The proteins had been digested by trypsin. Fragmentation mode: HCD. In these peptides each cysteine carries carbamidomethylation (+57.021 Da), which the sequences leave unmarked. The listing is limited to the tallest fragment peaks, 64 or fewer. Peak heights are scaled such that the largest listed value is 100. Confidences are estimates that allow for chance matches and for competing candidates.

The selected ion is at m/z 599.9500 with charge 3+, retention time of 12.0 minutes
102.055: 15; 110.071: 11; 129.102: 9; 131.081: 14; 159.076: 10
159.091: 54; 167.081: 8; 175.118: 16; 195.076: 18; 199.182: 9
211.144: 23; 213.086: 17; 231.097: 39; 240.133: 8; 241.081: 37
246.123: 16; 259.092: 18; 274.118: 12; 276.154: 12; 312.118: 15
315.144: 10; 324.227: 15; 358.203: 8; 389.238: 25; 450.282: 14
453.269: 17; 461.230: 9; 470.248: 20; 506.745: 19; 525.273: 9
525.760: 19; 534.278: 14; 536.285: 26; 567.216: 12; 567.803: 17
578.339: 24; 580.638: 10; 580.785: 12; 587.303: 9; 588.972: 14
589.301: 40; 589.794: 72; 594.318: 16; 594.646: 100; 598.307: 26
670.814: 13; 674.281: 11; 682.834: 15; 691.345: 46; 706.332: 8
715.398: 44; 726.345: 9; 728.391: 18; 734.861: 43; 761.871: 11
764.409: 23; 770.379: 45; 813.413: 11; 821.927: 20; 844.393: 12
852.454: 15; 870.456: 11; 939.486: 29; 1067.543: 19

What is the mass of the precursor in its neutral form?
1796.828 Da, found by subtracting 1.00728 from the m/z and multiplying the difference by 3.

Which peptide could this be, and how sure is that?
EEASWQQSHHQFRK (confidence 0.99)

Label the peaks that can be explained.
a1 = 102.06; H immonium = 110.07; y1-H2O = 129.10; internal-AS-CO = 131.08; internal-AS = 159.08; W immonium = 159.09; a2 = 231.10; b2-H2O = 241.08; internal-SW-CO = 246.12; b2 = 259.09; internal-SW = 274.12; b3-H2O = 312.12; internal-WQ = 315.14; y5^2 = 358.20; y3 = 450.28; y7^2 = 470.25; y8-H2O^2 = 525.27; y8-NH3^2 = 525.76; y8^2 = 534.28; y4 = 578.34; y9-H2O^2 = 589.30; y9-NH3^2 = 589.79; y9^2 = 598.31; y10-NH3^2 = 682.83; y10^2 = 691.35; y5 = 715.40; y11-NH3^2 = 726.35; y11^2 = 734.86; y12-NH3^2 = 761.87; y12^2 = 770.38; y6 = 852.45; y7 = 939.49; y8 = 1067.54

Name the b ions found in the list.
b2.